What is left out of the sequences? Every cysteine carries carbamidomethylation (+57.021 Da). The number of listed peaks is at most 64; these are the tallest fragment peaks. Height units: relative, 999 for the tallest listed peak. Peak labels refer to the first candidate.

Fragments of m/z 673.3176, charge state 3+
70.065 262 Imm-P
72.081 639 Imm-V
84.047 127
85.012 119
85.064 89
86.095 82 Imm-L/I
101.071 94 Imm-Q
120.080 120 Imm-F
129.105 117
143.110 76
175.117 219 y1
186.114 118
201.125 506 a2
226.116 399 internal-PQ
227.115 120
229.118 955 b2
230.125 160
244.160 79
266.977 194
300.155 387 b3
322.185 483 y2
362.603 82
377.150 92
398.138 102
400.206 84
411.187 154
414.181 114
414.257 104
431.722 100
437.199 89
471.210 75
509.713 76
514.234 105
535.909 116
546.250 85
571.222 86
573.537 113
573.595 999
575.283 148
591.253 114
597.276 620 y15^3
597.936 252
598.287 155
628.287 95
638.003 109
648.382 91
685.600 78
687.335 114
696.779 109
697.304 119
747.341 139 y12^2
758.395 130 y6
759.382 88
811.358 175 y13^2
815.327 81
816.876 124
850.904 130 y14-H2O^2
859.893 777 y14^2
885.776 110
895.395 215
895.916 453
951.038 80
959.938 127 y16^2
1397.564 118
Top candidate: VEAPQTDEGWFALHDFR, 0.99
Modifications: none | Precursor error: -1.0 ppm | Intensity explained: 49% | Backbone bonds with an ion: 8 of 16 | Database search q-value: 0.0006 | Protein match: Heme-binding protein (HFX_1953, I3R5Y9) | Location: 2-18 | Protein's organism: Haloferax mediterranei | Neutral mass: 2016.931 Da

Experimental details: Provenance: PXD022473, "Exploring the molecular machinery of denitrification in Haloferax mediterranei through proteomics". The biological material was derived from Haloferax mediterranei ATCC 33500. Sample details: strain: R-4 (ATCC 33500); material: membrane fraction (detergent micelles); genotype: wild type; treatment: anaerobic with 50 mM nitrate (denitrifying); time: 6 days anaerobic incubation; medium: 20% salt water with 0.5% yeast extract; extract: Triton X-100 solubilised membrane proteins; method: reversed-phase peptide LC, positive ESI QTOF, Auto MS/MS. Enzyme: trypsin. Fragmentation | CID.